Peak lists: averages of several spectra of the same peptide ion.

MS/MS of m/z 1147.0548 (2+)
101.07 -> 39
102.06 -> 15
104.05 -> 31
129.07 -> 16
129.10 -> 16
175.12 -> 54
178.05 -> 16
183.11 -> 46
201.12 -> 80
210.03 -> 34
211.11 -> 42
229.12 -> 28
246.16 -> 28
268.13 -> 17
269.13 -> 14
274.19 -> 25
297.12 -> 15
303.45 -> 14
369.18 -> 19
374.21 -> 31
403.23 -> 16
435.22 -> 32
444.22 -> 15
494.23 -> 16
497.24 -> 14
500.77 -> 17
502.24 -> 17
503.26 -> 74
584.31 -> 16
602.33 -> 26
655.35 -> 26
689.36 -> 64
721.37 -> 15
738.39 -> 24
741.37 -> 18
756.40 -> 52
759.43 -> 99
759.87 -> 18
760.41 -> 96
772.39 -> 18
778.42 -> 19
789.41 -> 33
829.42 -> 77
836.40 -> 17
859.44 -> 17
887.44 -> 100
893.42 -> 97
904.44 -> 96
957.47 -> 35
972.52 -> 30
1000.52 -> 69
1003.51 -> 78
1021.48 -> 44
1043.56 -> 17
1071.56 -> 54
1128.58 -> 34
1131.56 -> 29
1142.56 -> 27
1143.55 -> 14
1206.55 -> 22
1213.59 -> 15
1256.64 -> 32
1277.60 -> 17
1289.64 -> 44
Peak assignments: 101.07 [imm Q] | 102.06 [imm E] | 104.05 [imm M] | 175.12 [y(1)] | 246.16 [y(2)] | 374.21 [y(3)] | 503.26 [y(4)] | 584.31 [b(5)] | 602.33 [y(5)] | 655.35 [b(6)] | 689.36 [y(6)] | 738.39 [b(7)-H2O] | 756.40 [b(7)] | 772.39 [y(7)-CH4SO] | 829.42 [y(8)-CH4SO] | 836.40 [y(7)] | 893.42 [y(8)] | 957.47 [y(9)-CH4SO] | 1021.48 [y(9)] | 1142.56 [y(11)-CH4SO] | 1206.55 [y(11)] | 1213.59 [y(12)-CH4SO] | 1277.60 [y(12)]
Proposed sequence: GREQLATM(+15.99)LAGQQGM(+15.99)SVEQAR (prob. 99%)
Share of listed intensity explained: 37%; Bonds covered: 14 of 20

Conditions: This sample is of Escherichia coli origin. Fragmentation used: HCD.